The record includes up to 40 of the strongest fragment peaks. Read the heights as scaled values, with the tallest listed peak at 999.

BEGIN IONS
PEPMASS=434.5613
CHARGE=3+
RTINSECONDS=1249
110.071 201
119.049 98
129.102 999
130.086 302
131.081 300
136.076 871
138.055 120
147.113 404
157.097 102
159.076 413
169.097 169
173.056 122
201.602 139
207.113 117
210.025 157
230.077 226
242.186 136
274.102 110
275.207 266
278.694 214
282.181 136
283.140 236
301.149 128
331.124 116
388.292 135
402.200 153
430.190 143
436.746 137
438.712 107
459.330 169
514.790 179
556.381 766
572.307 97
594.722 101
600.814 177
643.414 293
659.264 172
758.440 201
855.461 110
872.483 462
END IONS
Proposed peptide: TGDGVNDSPALKK
Estimated confidence: 0.99
Modifications: none; Elemental formula: C54H92N16O21; Calculated mass: 1300.6623 Da; Explained intensity: 76%; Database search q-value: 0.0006; Order not shown by the fragments: none
Peak annotations: [(129.102, "y1-H2O"), (130.086, "y1-NH3"), (131.081, "a2"), (147.113, "y1"), (157.097, "int GV"), (159.076, "b2"), (169.097, "int PA"), (173.056, "int GD"), (230.077, "int ND"), (242.186, "int LK"), (274.102, "b3"), (275.207, "y2"), (278.694, "y5++"), (282.181, "int PAL"), (331.124, "b4"), (388.292, "y3"), (402.200, "a5"), (430.190, "b5"), (436.746, "y8++"), (459.330, "y4"), (514.790, "y10++"), (556.381, "y5"), (572.307, "y11++"), (600.814, "y12++"), (643.414, "y6"), (659.264, "b7"), (758.440, "y7"), (855.461, "y8-NH3"), (872.483, "y8")]

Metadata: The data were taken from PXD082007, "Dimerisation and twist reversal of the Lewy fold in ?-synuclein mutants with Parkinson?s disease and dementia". The sample was prepared from Homo sapiens. Sarkosyl-insoluble pellets dissolved in hexafluoroisopropanol, dried, reduced/alkylated in urea, digested with Lys-C then trypsin, desalted on C18/Poros R3 stage tips; label-free LC-MS/MS on Q Exactive Plus Orbitrap. Sample details: material: brain; extract: sarkosyl-insoluble fraction; method: label-free LC-MS/MS, Q Exactive Plus. Digestion: trypsin. Ions fragmented via HCD.